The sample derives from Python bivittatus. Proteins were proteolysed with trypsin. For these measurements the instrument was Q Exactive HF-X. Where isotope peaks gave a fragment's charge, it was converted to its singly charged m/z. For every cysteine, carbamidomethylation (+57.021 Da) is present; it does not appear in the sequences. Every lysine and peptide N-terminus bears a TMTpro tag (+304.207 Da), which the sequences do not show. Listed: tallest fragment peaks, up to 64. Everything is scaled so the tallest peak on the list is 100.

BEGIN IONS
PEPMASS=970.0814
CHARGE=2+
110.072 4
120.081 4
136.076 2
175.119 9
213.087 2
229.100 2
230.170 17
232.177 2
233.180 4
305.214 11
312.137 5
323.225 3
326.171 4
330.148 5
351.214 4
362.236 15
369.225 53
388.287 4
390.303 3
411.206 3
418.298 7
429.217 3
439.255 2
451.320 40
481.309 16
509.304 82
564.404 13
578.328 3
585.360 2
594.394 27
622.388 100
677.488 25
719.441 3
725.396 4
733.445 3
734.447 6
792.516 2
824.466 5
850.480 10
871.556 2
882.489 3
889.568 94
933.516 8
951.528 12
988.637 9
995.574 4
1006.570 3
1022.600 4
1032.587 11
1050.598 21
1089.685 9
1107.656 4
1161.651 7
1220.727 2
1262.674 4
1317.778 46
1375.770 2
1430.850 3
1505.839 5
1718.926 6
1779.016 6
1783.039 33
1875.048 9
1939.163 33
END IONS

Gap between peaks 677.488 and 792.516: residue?
The gap amounts to 115.028; the matching residue is aspartate (D) at residue mass 115.027.

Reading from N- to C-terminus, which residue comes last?
Lysine, K.

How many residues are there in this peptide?
12 residues.

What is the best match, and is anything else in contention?
1. GFIPMTVPDLLK, probability 99%

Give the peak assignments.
{"120.081": "Imm-F", "213.087": "PD internal", "229.100": "PM internal", "305.214": "intact tag", "312.137": "PMT-H2O internal", "326.171": "PDL internal", "330.148": "PMT internal", "362.236": "b(1)", "429.217": "PMTV internal", "439.255": "PDLL internal", "451.320": "y(1)", "481.309": "a(2)", "509.304": "b(2)", "564.404": "y(2)", "594.394": "a(3)", "622.388": "b(3)", "677.488": "y(3)", "719.441": "b(4)", "792.516": "y(4)", "850.480": "b(5)", "871.556": "y(5)-H2O", "889.568": "y(5)", "933.516": "b(6)-H2O", "951.528": "b(6)", "988.637": "y(6)", "1022.600": "a(7)", "1032.587": "b(7)-H2O", "1050.598": "b(7)", "1089.685": "y(7)", "1220.727": "y(8)", "1262.674": "b(9)", "1317.778": "y(9)", "1375.770": "b(10)", "1430.850": "y(10)", "1939.163": "precursor"}